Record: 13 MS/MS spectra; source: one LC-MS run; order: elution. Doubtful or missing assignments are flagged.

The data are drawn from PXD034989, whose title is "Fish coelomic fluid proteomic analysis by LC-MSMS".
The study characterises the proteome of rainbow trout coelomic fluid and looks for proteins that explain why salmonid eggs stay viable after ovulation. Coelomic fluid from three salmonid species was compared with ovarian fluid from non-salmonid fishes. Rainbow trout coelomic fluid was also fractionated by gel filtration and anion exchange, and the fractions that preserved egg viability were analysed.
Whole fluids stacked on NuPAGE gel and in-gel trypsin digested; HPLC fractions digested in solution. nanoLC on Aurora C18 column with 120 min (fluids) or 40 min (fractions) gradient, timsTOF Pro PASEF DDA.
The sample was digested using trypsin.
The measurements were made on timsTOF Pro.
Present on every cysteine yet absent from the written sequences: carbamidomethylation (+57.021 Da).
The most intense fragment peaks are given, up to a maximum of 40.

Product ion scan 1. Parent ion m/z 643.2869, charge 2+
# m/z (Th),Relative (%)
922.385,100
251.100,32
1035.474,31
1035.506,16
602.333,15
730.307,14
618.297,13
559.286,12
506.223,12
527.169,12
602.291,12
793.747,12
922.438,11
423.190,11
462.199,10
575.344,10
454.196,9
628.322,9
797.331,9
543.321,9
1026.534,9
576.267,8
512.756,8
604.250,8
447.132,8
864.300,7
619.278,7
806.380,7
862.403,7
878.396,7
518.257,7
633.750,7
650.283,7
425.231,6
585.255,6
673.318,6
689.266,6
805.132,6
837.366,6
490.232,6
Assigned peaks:
- 490.232: y(4)
- 619.278: y(5)
- 922.385: y(8)
- 1035.474: y(9)
- 251.100: b(2)
- 730.307: y(6)-H2O
Top hit: SYISSEENSNR
Conf.: 0.90
Calculated monoisotopic mass: 1284.5582 Da
Precursor neutral mass: 1284.559 Da

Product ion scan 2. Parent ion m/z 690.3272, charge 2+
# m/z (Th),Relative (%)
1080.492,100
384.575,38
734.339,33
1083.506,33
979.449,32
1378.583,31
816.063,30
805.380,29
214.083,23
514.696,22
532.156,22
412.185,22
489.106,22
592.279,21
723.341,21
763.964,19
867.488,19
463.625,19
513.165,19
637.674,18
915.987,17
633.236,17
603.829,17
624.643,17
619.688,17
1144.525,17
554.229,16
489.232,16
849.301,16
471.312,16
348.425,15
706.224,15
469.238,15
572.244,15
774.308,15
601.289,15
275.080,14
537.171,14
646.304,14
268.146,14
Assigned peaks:
- 592.279: y(5)
- 734.339: y(7)
- 805.380: y(8)
- 979.449: y(10)
- 1080.492: y(11)
- 646.304: b(7)
Top hit: DAITSSAAAEAMNK
Conf.: 0.90
Calculated monoisotopic mass: 1378.6398 Da
Precursor neutral mass: 1378.640 Da

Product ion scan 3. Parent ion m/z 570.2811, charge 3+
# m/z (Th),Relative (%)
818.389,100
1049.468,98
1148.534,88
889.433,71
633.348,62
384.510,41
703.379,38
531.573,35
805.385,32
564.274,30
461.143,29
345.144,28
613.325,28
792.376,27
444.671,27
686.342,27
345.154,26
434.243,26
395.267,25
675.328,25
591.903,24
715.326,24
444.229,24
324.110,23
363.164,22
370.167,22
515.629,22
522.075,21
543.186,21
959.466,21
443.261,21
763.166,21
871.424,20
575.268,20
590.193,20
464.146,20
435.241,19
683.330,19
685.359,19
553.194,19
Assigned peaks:
- 703.379: y(6)
- 818.389: y(7)
- 889.433: y(8)
- 1049.468: y(9)
- 1148.534: y(10)
- 805.385: y(15)(2+)
- 685.359: y(6)-H2O
- 686.342: y(6)-NH3
- 871.424: y(8)-H2O
- 444.229: b(5)-H2O
- 564.274: parent-H2O(3+)
- 363.164: internal-GGFT
Top hit: VGGFTVVCADAEEAKR
Conf.: 0.90
Calculated monoisotopic mass: 1707.8250 Da
Precursor neutral mass: 1707.821 Da

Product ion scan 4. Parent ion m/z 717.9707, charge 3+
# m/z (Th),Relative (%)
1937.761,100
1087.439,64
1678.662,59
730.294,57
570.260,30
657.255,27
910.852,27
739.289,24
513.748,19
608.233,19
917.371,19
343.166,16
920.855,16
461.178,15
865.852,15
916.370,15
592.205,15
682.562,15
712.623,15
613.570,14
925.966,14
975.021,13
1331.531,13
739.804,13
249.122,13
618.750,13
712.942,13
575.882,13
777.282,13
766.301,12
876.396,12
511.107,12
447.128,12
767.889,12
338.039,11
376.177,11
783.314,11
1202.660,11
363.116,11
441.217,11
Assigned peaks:
- 441.217: y(3)
- 570.260: y(4)
- 730.294: y(5)
- 916.370: y(6)
- 1087.439: y(8)
- 739.289: y(11)(2+)
- 1678.662: y(13)
- 613.570: y(14)(3+)
- 1937.761: y(15)
- 657.255: y(10)-NH3(2+)
- 910.852: y(14)-H2O(2+)
- 461.178: internal-VCNS
Top hit: TIVCNSFQDGNWCEEHR
Conf.: 0.99
Calculated monoisotopic mass: 2150.8898 Da
Precursor neutral mass: 2150.890 Da

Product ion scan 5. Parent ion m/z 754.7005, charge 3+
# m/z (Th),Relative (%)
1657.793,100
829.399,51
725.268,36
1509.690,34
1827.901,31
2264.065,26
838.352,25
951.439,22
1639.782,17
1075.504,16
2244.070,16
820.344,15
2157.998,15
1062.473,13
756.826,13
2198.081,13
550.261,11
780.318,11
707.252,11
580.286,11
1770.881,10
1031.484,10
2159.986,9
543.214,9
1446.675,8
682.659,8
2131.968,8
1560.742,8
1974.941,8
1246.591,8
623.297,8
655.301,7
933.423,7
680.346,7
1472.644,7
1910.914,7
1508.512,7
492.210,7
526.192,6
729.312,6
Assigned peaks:
- 623.297: y(11)(2+)
- 1560.742: y(14)
- 1657.793: y(15)
- 829.399: y(15)(2+)
- 1770.881: y(16)
- 1827.901: y(17)
- 1974.941: y(18)
- 1031.484: y(19)(2+)
- 492.210: b(5)
- 1639.782: y(15)-H2O
- 2131.968: y(20)-NH3
- 550.261: internal-PSDLH
Top hit: ISSM(+15.99)GLPSDLHGIDAAYSFHK
Conf.: 0.90
Calculated monoisotopic mass: 2261.0787 Da
Precursor neutral mass: 2261.080 Da

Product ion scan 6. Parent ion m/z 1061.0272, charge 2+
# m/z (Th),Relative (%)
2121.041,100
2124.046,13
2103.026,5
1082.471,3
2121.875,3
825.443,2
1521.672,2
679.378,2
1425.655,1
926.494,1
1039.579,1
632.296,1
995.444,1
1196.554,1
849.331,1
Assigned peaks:
- 632.296: y(6)
- 995.444: y(9)
- 1082.471: y(10)
- 1425.655: y(13)
- 825.443: b(9)
- 926.494: b(10)
- 1039.579: b(11)
- 679.378: b(8)-NH3
- 2121.041: parent
Top hit: LGLIGGNAETISSFEEGGVDR
Conf.: 0.90
Calculated monoisotopic mass: 2120.0386 Da
Precursor neutral mass: 2120.040 Da

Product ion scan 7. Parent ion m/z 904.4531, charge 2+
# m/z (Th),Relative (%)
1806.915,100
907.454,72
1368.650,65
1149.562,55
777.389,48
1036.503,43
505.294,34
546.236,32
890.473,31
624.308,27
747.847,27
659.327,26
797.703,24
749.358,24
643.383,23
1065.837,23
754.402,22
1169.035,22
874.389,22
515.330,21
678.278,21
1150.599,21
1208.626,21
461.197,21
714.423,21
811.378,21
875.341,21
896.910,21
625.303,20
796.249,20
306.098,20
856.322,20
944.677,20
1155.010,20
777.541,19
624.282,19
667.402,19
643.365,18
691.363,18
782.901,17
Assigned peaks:
- 505.294: y(5)
- 907.454: y(9)
- 1036.503: y(10)
- 1149.562: y(11)
- 546.236: b(5)
- 659.327: b(6)
- 754.402: b(7)-H2O
Top hit: EISDTLLEGDMVISASK
Conf.: 0.90
Calculated monoisotopic mass: 1806.8921 Da
Precursor neutral mass: 1806.892 Da

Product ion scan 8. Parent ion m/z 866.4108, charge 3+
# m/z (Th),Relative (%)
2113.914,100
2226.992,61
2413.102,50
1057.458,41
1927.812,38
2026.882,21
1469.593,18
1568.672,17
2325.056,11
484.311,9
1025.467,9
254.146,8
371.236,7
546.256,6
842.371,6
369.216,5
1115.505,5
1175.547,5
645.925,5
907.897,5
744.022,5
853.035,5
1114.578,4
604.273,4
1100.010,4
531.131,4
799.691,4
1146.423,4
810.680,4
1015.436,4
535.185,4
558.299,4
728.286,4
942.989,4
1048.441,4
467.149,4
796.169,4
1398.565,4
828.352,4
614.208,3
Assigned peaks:
- 1398.565: y(12)
- 1469.593: y(13)
- 1568.672: y(14)
- 1927.812: y(17)
- 2026.882: y(18)
- 2113.914: y(19)
- 1057.458: y(19)(2+)
- 2226.992: y(20)
- 2413.102: y(22)
- 484.311: b(5)
- 1025.467: y(19)-CH4SO(2+)
- 1048.441: y(19)-H2O(2+)
- 254.146: b(3)-H2O
Top hit: ALSVLSVDMLVADNM(+15.99)DAHNTSSYK
Conf.: 0.90
Calculated monoisotopic mass: 2596.2149 Da
Precursor neutral mass: 2596.211 Da

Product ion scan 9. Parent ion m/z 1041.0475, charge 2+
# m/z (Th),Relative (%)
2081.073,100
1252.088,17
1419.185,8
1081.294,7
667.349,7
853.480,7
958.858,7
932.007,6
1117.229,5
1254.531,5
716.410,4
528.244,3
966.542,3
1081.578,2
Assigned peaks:
- 716.410: y(6)
- 853.480: y(7)
- 966.542: y(8)
- 1081.578: y(9)
- 932.007: y(17)(2+)
- 2081.073: parent
Top hit: SMPTVNLSGLDLHPPVTFR
Conf.: 0.90
Calculated monoisotopic mass: 2080.0775 Da
Precursor neutral mass: 2080.080 Da

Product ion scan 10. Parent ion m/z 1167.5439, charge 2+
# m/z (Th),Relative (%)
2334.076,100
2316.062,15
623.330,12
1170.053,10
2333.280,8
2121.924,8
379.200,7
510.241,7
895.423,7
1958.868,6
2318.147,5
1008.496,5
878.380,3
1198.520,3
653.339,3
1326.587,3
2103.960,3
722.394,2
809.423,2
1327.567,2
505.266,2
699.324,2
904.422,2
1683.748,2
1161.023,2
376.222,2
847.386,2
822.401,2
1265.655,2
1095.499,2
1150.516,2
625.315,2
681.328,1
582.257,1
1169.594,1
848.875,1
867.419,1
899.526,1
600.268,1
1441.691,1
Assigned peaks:
- 379.200: y(3)
- 510.241: y(4)
- 623.330: y(5)
- 722.394: y(6)
- 809.423: y(7)
- 1198.520: y(10)
- 1326.587: y(11)
- 1958.868: y(16)
- 2121.924: y(17)
- 376.222: b(3)
- 895.423: b(7)
- 1008.496: b(8)
- 878.380: b(7)-NH3
- 867.419: a(7)
- 2334.076: parent
Top hit: VLYFENELQDCNSVLMMTK
Conf.: 0.99
Calculated monoisotopic mass: 2333.0742 Da
Precursor neutral mass: 2333.073 Da

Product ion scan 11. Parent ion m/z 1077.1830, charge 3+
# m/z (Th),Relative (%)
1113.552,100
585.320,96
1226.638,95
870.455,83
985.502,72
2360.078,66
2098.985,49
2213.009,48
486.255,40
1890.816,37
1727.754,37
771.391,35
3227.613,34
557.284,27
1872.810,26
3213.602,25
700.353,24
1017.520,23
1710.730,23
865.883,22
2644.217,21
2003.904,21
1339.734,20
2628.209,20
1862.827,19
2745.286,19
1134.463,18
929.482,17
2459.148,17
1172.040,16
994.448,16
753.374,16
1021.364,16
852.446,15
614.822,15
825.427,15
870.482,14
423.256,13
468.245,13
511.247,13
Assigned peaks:
- 423.256: y(3)
- 985.502: y(8)
- 1113.552: y(9)
- 557.284: y(9)(2+)
- 1226.638: y(10)
- 1339.734: y(11)
- 825.427: y(13)(2+)
- 2098.985: y(17)
- 2213.009: y(18)
- 2360.078: y(19)
- 2459.148: y(20)
- 486.255: b(5)
- 585.320: b(6)
- 700.353: b(7)
- 771.391: b(8)
- 870.455: b(9)
- 1017.520: b(10)
- 1727.754: b(16)
- 1890.816: b(17)
- 2003.904: b(18)
- 2644.217: b(24)
- 1172.040: y(19)-NH3(2+)
- 2628.209: y(22)-NH3
- 468.245: b(5)-H2O
- 753.374: b(8)-H2O
- 852.446: b(9)-H2O
- 1710.730: b(16)-NH3
- 1872.810: b(17)-H2O
- 1862.827: a(17)
Top hit: EISGVVDAVFNYGDNM(+15.99)YIIQGDQVYIYK
Conf.: 0.99
Calculated monoisotopic mass: 3228.5325 Da
Precursor neutral mass: 3228.527 Da

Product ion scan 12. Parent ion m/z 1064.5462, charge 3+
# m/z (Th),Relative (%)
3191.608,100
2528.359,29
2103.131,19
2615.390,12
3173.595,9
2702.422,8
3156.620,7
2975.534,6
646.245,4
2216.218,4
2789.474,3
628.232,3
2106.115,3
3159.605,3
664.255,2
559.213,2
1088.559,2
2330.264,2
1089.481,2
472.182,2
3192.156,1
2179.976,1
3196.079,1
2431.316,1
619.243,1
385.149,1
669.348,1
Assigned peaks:
- 669.348: y(11)(2+)
- 2103.131: y(18)
- 2216.218: y(19)
- 2330.264: y(20)
- 2431.316: y(21)
- 2528.359: y(22)
- 2615.390: y(23)
- 2702.422: y(24)
- 2789.474: y(25)
- 2975.534: y(26)
- 664.255: b(6)
- 1089.481: b(10)
- 385.149: b(3)-H2O
- 472.182: b(4)-H2O
- 559.213: b(5)-H2O
- 646.245: b(6)-H2O
- 3191.608: parent
Top hit: ESWSSSPTNLPSVLQQIHLPIVDQSICR
Conf.: 0.90
Calculated monoisotopic mass: 3190.6081 Da
Precursor neutral mass: 3190.617 Da

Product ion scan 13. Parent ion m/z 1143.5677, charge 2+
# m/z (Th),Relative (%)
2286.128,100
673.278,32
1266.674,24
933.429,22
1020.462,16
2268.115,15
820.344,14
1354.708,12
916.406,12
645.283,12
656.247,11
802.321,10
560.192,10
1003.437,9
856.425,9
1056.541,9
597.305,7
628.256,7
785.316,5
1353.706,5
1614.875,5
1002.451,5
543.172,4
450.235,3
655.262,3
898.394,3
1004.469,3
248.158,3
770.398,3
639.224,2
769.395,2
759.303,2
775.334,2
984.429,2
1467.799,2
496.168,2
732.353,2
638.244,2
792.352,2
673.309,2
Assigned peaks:
- 248.158: y(2)
- 450.235: y(4)
- 597.305: y(5)
- 769.395: y(7)
- 856.425: y(8)
- 1056.541: y(10)
- 1266.674: y(12)
- 1353.706: y(13)
- 560.192: b(5)
- 673.278: b(6)
- 820.344: b(7)
- 933.429: b(8)
- 1020.462: b(9)
- 543.172: b(5)-NH3
- 655.262: b(6)-H2O
- 656.247: b(6)-NH3
- 916.406: b(8)-NH3
- 1002.451: b(9)-H2O
- 1003.437: b(9)-NH3
- 645.283: a(6)
- 792.352: a(7)
- 2286.128: parent
Top hit: SNDENIFLSPISISTAFAMTK
Conf.: 0.80
Alternative assignments: SNDENLFLSPISISTAFAMTK 0.20
Precursor neutral mass: 2285.121 Da